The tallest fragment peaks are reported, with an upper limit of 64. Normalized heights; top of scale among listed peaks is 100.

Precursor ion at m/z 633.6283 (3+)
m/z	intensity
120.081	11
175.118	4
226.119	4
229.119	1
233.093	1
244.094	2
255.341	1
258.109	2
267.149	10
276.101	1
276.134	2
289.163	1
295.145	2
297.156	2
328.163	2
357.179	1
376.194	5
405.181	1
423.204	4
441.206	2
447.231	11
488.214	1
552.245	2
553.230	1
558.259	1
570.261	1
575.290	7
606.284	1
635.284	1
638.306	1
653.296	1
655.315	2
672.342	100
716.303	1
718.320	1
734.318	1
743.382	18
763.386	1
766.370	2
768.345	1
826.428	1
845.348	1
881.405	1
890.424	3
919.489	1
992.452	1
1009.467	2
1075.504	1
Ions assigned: 175.118 -> y1+ +R, 289.163 -> y2+ +N, 376.194 -> y3+ +S, 447.231 -> y4+ +A, 575.290 -> y5+ +Q, 672.342 -> y6+ +P, 743.382 -> y7+ +A, 890.424 -> y8+ +M(+15.99), 295.145 -> b2+ +FF, 423.204 -> b3+ +Q, 552.245 -> b4+ +E, 653.296 -> b5+ +T, 766.370 -> b6+ +L, 881.405 -> b7+ +D, 1009.467 -> b8+ +Q, 558.259 -> y5-NH3+, 655.315 -> y6-NH3+, 328.163 -> y6-NH3++, 635.284 -> b5-H2O+, 267.149 -> a2+, 226.119 -> internal-PQ, 229.119 -> internal-LD, 244.094 -> internal-DQ, 258.109 -> internal-QE, 276.101 -> internal-QM(+15.99), 276.134 -> internal-FQ, 297.156 -> internal-APQ, 357.179 -> internal-LDQ, 405.181 -> internal-FQE, 120.081 -> F immonium
Likeliest peptide: FFQETLDQM(+15.99)APQASNR, 0.99
Intensity explained: 90% | Cleavages seen: 14 of 15 | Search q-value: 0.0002 | Order not shown by the fragments: none

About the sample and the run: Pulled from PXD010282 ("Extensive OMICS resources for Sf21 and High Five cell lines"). The study's record names Spodoptera frugiperda and Trichoplusia ni. The protein sample was treated with trypsin for digestion. Processing: isotope clusters collapsed and converted to charge 1; other peaks left as measured.